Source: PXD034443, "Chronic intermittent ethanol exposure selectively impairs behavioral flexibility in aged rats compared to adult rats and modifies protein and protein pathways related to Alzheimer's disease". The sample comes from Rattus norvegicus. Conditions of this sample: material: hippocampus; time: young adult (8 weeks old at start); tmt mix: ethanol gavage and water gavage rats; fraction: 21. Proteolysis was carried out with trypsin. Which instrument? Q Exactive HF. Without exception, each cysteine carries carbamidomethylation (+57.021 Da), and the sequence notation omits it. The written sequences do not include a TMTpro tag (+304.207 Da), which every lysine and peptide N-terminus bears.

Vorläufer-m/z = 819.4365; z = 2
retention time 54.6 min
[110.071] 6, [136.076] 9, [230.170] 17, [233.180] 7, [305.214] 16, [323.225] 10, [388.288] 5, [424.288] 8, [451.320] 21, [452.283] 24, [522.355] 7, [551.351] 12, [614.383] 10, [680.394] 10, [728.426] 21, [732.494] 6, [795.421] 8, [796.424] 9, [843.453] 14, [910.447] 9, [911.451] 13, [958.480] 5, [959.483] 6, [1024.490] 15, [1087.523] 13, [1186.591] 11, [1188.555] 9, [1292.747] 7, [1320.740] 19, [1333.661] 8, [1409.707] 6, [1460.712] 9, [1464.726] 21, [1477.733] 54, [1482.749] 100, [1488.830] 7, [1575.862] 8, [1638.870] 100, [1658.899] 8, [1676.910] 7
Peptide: FVEDDNYK
P(correct): 0.99
PTMs: only the fixed ones
Formula: C62[13C]14H114N12[15N]4O23
Calculated mass: 1636.8594 Da
Precursor error: -0.6 ppm
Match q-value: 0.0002
Neutral mass: 1636.858 Da
Order not fixed by the main ion series: none
Explained peaks: y1+ at 451.320, y2+ at 614.383, y3+ at 728.426, y4+ at 843.453, y5+ at 958.480, y6+ at 1087.523, y7+ at 1186.591, b1+ at 452.283, b2+ at 551.351, b3+ at 680.394, b4+ at 795.421, b5+ at 910.447, b6+ at 1024.490, a1+ at 424.288, immonium Y at 136.076, cleaved tag at 305.214, y5+ isotope at 959.483